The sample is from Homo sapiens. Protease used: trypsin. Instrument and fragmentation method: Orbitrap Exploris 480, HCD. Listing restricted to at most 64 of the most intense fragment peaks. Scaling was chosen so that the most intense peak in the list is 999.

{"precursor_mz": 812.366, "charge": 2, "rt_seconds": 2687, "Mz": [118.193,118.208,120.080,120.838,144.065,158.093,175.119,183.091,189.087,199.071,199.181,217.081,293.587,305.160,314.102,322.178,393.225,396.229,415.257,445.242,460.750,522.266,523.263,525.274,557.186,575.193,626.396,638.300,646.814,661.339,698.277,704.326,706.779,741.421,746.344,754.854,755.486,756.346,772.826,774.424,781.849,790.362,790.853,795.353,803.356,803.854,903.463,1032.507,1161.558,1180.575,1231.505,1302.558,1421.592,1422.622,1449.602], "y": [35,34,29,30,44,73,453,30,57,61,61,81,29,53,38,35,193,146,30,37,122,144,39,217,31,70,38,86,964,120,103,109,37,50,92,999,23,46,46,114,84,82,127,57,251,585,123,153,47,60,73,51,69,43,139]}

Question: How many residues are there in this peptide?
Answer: The peptide is 13 residues long.

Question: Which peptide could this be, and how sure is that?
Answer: DTDNEEEIREAFR (0.99)

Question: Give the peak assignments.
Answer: 175.12 y(1); 393.23 y(3); 522.27 y(4); 396.23 y(6)^2; 460.75 y(7)^2; 525.27 y(8)^2; 646.81 y(10)^2; 704.33 y(11)^2; 754.85 y(12)^2; 217.08 b(2); 575.19 b(5); 1231.51 b(10); 1449.60 b(12); 158.09 y(1)-17; 305.16 y(2)-17; 661.34 y(5)-17; 774.42 y(6)-17; 903.46 y(7)-17; 1032.51 y(8)-17; 1161.56 y(9)-17; 638.30 y(10)-17^2; 746.34 y(12)-17^2; 199.07 b(2)-18; 314.10 b(3)-18; 557.19 b(5)-18; 189.09 a(2); 803.36 prec-18^2; 803.85 prec-17^2; 120.08 Imm-F

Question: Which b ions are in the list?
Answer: b2, b5, b10 and b12.